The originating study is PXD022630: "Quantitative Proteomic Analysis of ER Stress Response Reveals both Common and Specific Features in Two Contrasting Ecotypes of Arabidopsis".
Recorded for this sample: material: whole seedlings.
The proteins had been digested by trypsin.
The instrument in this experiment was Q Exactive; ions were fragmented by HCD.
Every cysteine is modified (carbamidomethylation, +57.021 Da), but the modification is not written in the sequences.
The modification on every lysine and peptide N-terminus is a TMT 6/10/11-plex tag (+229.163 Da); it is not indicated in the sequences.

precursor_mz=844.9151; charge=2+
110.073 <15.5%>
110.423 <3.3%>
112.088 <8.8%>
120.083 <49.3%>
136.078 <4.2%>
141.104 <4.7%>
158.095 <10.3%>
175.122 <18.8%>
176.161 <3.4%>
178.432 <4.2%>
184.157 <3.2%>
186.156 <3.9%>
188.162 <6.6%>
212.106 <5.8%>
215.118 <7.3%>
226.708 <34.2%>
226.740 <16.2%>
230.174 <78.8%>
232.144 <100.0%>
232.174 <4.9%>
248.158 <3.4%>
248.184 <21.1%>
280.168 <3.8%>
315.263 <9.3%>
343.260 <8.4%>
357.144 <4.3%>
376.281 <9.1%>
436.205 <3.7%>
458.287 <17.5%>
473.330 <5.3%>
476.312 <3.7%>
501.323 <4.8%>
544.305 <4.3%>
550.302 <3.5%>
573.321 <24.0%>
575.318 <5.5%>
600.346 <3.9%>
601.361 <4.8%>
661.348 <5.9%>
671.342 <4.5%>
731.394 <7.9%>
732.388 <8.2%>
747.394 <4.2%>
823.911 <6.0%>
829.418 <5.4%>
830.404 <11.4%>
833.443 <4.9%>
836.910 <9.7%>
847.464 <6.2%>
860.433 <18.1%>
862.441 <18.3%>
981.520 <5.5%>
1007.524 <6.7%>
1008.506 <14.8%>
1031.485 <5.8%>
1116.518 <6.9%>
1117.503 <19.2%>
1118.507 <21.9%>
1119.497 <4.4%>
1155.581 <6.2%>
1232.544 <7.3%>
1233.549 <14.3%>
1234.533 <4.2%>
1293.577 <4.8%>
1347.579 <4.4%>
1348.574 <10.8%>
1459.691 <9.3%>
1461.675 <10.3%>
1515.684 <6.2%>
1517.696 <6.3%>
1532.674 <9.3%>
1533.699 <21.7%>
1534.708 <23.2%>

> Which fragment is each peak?
112.088 [imm R-NH3] | 120.083 [imm F] | 158.095 [y1-NH3] | 175.122 [y1] | 215.118 [y2-NH3] | 230.174 [whole tag] | 232.144 [y2] | 315.263 [a1] | 343.260 [b1] | 458.287 [b2] | 573.321 [b3] | 731.394 [b5] | 860.433 [b6] | 1007.524 [b7] | 1116.518 [y10]

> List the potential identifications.
1. LDDSAEFFTSDGR, 0.99

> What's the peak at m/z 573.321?
mz=573.321; ion=b3; description=the first 3 residues (LDD), charge 1+

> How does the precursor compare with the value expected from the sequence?
The expected m/z is 844.9019, making the error +15.6 ppm.